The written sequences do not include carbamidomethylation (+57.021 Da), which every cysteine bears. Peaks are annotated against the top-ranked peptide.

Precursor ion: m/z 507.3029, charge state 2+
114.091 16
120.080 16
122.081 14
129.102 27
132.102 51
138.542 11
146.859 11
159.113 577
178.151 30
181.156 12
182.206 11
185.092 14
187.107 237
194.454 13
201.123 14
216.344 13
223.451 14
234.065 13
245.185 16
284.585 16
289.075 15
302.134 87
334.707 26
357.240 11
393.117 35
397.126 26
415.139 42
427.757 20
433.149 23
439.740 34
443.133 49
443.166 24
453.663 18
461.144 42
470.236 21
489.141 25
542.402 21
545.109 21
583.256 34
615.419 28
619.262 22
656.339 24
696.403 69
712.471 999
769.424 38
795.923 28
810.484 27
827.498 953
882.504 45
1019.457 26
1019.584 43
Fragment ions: 132.102 (y1); 245.185 (y2); 615.419 (y5); 712.471 (y6); 827.498 (y7); 187.107 (b2); 302.134 (b3); 656.339 (b6); 769.424 (b7); 882.504 (b8); 114.091 (y1-H2O); 159.113 (a2); 470.236 (int DPTR)
Top candidate: SVDPTRLLL (0.99)
Precursor error: -0.4 ppm
Matched intensity: 77%
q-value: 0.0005
Order not fixed by the main ion series: S1-V2, T5-R6

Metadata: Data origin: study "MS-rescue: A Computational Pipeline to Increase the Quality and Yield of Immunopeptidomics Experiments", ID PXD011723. Material from Homo sapiens was analysed. Sample conditions: strain: Jurkat; material: cells; health: T-cell acute lymphoblastic leukemia; treatment: lysis with Triton X-100; dose: 0.113% (w/v); detergent concentration: high relative to critical micelle concentration; extract: HLA class I immunoprecipitation (W6/32); fraction: pooled odd fractions. Protease treatment was omitted before the peptides were measured. The mass spectrometer used for acquisition was Orbitrap Fusion Lumos.